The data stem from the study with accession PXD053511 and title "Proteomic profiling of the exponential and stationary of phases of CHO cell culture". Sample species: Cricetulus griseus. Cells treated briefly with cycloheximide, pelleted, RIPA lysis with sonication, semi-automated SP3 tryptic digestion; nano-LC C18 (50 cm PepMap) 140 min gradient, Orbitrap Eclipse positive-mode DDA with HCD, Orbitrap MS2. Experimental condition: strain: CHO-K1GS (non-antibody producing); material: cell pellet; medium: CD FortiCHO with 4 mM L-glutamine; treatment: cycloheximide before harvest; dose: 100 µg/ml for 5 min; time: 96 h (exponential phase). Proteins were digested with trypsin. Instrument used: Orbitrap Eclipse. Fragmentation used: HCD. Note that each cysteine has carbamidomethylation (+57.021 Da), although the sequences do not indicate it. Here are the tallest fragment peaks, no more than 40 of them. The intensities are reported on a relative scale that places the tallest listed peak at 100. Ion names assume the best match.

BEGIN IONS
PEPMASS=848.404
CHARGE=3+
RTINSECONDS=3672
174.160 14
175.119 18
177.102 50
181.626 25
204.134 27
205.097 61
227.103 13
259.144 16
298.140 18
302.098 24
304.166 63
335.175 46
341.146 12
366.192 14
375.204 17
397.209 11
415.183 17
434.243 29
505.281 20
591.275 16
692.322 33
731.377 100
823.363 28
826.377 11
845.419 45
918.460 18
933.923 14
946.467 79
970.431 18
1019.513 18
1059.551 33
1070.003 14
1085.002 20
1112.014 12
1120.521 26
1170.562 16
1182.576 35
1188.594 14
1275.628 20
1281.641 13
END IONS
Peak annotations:
177.10: a2
204.13: y2
205.10: b2
227.10: int. PE
298.14: int. PEA
304.17: b3
335.18: y3
341.15: int. NPE
366.19: y7++
375.20: b4
397.21: int. PEAV
434.24: y4
505.28: y5
731.38: y7
845.42: y8
933.92: y17++
946.47: y9
1059.55: y10
1085.00: y20++
1112.01: y21-NH3++
1120.52: y21++
1188.59: y11
1275.63: y12
Shortlist:
1) GFVASSKPYNGCSELTNPEAVMGK (confidence 99%)
Modified residues: only the fixed ones; Explained intensity: 69%; Backbone bonds with an ion: 14 of 23; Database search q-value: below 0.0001